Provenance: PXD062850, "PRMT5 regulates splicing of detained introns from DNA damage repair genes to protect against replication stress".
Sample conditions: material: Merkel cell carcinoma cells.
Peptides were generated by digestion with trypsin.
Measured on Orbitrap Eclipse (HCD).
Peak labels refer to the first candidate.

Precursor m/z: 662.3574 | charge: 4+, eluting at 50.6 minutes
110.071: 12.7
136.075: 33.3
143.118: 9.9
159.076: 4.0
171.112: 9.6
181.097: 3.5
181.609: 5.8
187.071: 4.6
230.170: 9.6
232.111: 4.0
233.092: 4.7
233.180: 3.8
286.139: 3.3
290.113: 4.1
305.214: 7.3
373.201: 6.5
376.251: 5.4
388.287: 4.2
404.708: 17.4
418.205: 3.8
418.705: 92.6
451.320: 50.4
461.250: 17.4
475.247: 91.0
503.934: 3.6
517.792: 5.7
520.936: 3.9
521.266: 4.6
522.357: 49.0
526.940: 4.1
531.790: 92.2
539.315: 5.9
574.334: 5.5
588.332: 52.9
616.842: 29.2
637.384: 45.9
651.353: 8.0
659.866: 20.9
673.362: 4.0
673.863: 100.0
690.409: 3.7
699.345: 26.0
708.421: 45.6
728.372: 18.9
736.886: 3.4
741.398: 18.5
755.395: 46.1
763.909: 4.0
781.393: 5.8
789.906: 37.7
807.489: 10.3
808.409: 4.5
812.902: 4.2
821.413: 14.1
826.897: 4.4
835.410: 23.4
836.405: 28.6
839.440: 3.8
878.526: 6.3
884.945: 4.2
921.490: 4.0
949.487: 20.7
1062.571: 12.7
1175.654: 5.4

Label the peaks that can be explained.
451.320 y1 +K(tmtpro)
522.357 y2 +A
637.384 y3 +D
708.421 y4 +A
807.489 y5 +V
878.526 y6 +A
376.251 b1 +(tmtpro)-A
539.315 b2 +Y
699.345 b3 +C(cam)
836.405 b4 +H
418.705 b4++
949.487 b5 +I
475.247 b5++
1062.571 b6 +L
531.790 b6++
1175.654 b7 +L
588.332 b7++
616.842 b8++ +G
673.863 b9++ +N
755.395 b10++ +Y
835.410 b11++ +C(cam)
884.945 b12++ +V
690.409 y4-H2O
826.897 b11-NH3++
808.409 a4
921.490 a5
143.118 internal LG-CO
159.076 internal AD-CO
171.112 internal LG
187.071 internal AD
286.139 internal VAD
110.071 H immonium
136.075 Y immonium
305.214 whole tag

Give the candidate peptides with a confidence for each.
(tmtpro)-AYC(cam)HILLGNYC(cam)VAVADAK(tmtpro) (confidence 0.99)

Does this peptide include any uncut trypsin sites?
None.

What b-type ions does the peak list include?
b1, b2, b3, b4, b5, b6, b7, b8, b9, b10, b11 and b12.